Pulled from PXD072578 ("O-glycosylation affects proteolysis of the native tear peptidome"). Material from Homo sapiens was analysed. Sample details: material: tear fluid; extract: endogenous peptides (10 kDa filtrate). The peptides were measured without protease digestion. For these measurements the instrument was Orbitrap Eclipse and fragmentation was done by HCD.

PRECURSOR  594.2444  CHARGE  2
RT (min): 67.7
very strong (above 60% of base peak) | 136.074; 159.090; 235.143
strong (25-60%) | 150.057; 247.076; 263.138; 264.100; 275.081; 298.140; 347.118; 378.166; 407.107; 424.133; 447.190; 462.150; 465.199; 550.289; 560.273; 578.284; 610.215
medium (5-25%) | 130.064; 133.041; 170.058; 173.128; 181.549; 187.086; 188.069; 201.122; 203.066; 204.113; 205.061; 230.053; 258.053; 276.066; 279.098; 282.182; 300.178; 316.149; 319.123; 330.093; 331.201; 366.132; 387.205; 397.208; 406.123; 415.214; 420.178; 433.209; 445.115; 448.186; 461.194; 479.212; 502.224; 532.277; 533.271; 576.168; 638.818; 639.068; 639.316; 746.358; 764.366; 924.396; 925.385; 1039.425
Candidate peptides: {"VYDSIWC[Carbamidomethyl]NM": "99%"}
Elemental formula: C52H74N12O16S2
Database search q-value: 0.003
Protein: Mammaglobin-B (SCGB2A1, O75556)
Neutral mass: 1186.474 Da
Order taken from the database: V1-Y2
Ions assigned:
y1 150.06
y2 264.10
y3 424.13
y4 610.22
b2 263.14
b3 378.17
b4 465.20
b5 578.28
b6 764.37
b7 924.40
y2-NH3 247.08
y3-H2O 406.12
y3-NH3 407.11
b4-H2O 447.19
b5-H2O 560.27
b6-H2O 746.36
a2 235.14
a5 550.29
internal SI-CO 173.13
internal SI 201.12
internal DS 203.07
internal C[Carbamidomethyl]N 275.08
internal YD 279.10
internal DSI-H2O 298.14
internal DSI 316.15
internal WC[Carbamidomethyl]-CO 319.12
internal WC[Carbamidomethyl] 347.12
internal YDS 366.13
internal SIW 387.21
internal YDSI 479.21
imm. Y 136.07
imm. W 159.09